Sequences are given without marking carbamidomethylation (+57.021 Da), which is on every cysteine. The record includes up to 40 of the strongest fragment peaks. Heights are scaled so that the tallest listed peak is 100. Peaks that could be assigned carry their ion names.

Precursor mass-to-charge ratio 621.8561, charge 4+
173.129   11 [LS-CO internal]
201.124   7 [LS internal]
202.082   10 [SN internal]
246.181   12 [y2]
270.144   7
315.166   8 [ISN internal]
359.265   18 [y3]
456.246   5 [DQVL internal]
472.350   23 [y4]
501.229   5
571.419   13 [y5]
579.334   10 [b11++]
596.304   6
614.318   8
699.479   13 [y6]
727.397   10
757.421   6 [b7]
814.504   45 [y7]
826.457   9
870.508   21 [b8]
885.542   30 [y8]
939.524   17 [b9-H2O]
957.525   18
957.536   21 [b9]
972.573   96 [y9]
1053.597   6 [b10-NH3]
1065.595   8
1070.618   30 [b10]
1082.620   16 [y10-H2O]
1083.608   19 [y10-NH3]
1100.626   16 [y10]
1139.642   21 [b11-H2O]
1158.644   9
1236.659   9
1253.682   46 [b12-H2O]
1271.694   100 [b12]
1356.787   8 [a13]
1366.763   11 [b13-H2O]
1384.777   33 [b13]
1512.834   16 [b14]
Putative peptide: KKVGNTELSISNLQSADQVLLVK
Conf.: 0.99
Alternative assignments: n/a
Mods: none | Calculated mass: 2483.3959 Da | Matched intensity: 88% | Bonds covered: 15 of 22 | From protein: T9SS sorting signal type C domain-containing protein (SAMN05444388_1341, A0A1M5WDX0) | Residues: 424-446 | Taxon: Flavobacterium johnsoniae | Measured neutral mass: 2483.395 Da | Order not shown by the fragments: K1-E7, V22-K23

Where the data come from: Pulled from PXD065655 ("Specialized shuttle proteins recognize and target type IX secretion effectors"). The sample originates from Flavobacterium johnsoniae. Sample details: strain: CJ1827 (streptomycin-resistant derivative of ATCC 17061); material: cell lysate; medium: Casitone Yeast Extract (CYE); extract: anti-GFP co-immunoprecipitation after DSSO cross-linking. Digestion of the proteins employed trypsin. Acquisition was done on Q Exactive Plus. The peak lists were processed by MaxQuant, which moves fragments of known charge to their 1+ m/z.